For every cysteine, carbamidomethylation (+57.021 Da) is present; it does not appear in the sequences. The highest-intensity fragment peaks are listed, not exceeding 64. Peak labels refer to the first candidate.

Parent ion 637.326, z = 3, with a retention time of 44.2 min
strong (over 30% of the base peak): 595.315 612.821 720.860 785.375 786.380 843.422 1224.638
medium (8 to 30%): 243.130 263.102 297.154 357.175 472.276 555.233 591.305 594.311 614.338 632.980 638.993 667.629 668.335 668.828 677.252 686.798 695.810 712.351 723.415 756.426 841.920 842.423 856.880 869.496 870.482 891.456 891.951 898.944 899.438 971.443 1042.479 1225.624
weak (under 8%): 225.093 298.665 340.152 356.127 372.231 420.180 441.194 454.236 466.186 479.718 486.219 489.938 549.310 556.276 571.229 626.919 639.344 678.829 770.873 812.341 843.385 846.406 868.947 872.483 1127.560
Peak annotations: y11++ at 612.821 | y13++ at 720.860 | y14++ at 785.375 | y6+ at 595.315 | y11+ at 1224.638 | b15++ at 842.423 | y16++ 13C at 899.438 | y15++ at 841.920 | y16++ at 898.944 | internal NLE at 357.175 | y13-NH3++ at 712.351 | y7+ at 723.415 | y8+ at 870.482 | y12-NH3++ at 668.828 | b16-H2O++ at 868.947
Best hit: INLESEPQEFKPIGTAH
Assignment confidence: firm
Modifications: none
Calculated monoisotopic mass: 1908.9581 Da
Bonds covered: 9 of 16
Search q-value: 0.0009
Order taken from the database: S5-E6, P7-E9, P12-T15, A16-H17

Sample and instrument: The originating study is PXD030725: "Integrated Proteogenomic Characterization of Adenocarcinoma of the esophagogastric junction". The sample material stems from Homo sapiens. Sample conditions: material: esophagogastric junction tissue. Proteins were digested with trypsin. Recorded on autoflex.